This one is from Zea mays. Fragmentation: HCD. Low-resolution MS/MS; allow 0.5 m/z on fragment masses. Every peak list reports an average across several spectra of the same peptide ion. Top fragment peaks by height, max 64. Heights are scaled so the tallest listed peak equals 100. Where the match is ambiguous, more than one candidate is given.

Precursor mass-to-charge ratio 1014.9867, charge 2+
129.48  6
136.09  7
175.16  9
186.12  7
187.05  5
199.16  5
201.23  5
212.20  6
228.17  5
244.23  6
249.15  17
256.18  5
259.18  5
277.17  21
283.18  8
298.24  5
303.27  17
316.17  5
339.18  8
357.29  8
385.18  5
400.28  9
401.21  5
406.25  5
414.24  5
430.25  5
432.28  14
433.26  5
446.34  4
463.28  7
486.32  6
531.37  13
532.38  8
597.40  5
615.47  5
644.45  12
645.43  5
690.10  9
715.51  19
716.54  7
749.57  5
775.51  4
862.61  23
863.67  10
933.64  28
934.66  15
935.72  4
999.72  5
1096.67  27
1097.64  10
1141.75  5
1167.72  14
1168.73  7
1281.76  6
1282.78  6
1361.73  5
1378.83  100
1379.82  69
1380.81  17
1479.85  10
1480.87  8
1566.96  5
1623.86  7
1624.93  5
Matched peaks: 136.09 (imm Y); 175.16 (y1); 249.15 (a2); 259.18 (b2-H2O); 277.17 (b2); 303.27 (y2); 406.25 (b3); 414.24 (y3-H2O); 432.28 (y3); 433.26 (y3 M+1); 463.28 (b4); 531.37 (y4); 644.45 (y5); 645.43 (y5 M+1); 690.10 (y12++); 715.51 (y6); 716.54 (y6 M+1); 862.61 (y7); 863.67 (y7 M+1); 933.64 (y8); 934.66 (y8 M+1); 1096.67 (y9); 1097.64 (y9 M+1); 1167.72 (y10); 1168.73 (y10 M+1); 1281.76 (y11); 1361.73 (y12-NH3); 1378.83 (y12); 1379.82 (y12 M+1); 1479.85 (y13); 1480.87 (y13 M+1); 1566.96 (y14); 1623.86 (y15); 1624.93 (y15 M+1)
ID: FEEGSTPNAYAFALVEQR, confident, 99%
Modifications: none
Formula: C91H133N23O30
Intensity explained: 74%